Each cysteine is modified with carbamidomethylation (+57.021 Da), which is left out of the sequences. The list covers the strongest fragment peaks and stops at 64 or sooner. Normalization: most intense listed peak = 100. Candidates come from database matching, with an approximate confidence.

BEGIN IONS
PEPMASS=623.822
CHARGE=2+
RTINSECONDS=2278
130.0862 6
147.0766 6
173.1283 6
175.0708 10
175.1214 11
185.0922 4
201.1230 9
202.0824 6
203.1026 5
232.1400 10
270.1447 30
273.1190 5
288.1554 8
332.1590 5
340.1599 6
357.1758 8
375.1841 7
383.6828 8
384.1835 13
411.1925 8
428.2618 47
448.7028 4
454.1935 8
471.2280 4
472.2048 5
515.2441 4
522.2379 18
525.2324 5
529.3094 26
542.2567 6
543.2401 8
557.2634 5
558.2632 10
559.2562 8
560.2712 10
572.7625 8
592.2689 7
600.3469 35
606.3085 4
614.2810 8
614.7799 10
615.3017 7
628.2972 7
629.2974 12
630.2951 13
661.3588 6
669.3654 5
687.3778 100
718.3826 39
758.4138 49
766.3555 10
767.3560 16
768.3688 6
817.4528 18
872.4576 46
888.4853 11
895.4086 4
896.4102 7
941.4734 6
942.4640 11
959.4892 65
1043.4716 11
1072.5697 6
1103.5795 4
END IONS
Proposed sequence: SSLSNASATPVGR
Conf.: confident, 99%
Modifications: none; Molecular formula: C50H87N17O20; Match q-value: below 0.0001; Observed mass: 1245.629 Da; Residues whose order the peaks leave open: P10-V11
What each peak is: y1 +R 175.1214, y2 +G 232.1400, y4 +PV 428.2618, y5 +T 529.3094, y6 +A 600.3469, y7 +S 687.3778, y8 +A 758.4138, y9 +N 872.4576, y10 +S 959.4892, y11 +L 1072.5697, b2 +SS 175.0708, b3 +L 288.1554, b4 +S 375.1841, b6 +NA 560.2712, y7-H2O 669.3654, y10-H2O 941.4734, y10-NH3 942.4640, b3-H2O 270.1447, b4-H2O 357.1758, b5-NH3 472.2048, b6-H2O 542.2567, b6-NH3 543.2401, a2 147.0766, int. SL-CO 173.1283, int. SL 201.1230, int. SN 202.0824, int. SNA 273.1190

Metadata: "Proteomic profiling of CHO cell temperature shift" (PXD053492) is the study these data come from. Organism(s): Cricetulus griseus. The sample: strain: CHO-K1 (monoclonal antibody producing); material: cells; medium: SFM-II; treatment: 37 °C (no shift). The sample was digested using trypsin. Precursors were fragmented using HCD; instrument: Orbitrap Eclipse.